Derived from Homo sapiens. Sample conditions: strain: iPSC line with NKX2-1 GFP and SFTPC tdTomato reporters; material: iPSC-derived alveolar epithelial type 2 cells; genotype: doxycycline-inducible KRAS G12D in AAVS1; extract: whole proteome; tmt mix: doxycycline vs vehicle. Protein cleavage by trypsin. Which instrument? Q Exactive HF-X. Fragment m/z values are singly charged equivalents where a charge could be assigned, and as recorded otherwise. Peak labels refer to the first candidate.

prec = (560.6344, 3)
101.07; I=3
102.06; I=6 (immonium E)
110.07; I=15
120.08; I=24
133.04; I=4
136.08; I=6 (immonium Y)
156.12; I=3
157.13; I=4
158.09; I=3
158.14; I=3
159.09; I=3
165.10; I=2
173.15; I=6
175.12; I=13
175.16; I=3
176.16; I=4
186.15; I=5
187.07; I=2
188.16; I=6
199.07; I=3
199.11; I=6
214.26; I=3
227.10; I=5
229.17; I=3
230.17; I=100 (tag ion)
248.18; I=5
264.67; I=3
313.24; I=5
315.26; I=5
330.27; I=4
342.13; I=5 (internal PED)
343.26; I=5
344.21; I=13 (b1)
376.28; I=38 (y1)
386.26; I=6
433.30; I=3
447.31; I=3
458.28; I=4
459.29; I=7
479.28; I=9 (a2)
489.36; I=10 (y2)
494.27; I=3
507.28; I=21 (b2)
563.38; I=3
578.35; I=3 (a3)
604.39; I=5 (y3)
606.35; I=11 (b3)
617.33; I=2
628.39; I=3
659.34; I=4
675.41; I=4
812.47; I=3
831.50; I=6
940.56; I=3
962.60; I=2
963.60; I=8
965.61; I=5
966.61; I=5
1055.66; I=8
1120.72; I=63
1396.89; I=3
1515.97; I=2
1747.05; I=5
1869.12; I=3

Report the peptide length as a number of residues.
Number of residues: 10.

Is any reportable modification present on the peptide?
Yes, report a TMT 6/10/11-plex tag on the N-terminus and a TMT 6/10/11-plex tag on K10.

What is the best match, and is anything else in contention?
(+229.16)-NYVPEDEDLK(+229.16)
Confidence: 99%

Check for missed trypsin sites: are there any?
No missed cleavages.

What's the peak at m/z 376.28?
Ion: y1. m/z: 376.28. Corresponds to the last residue (K), charge 1+.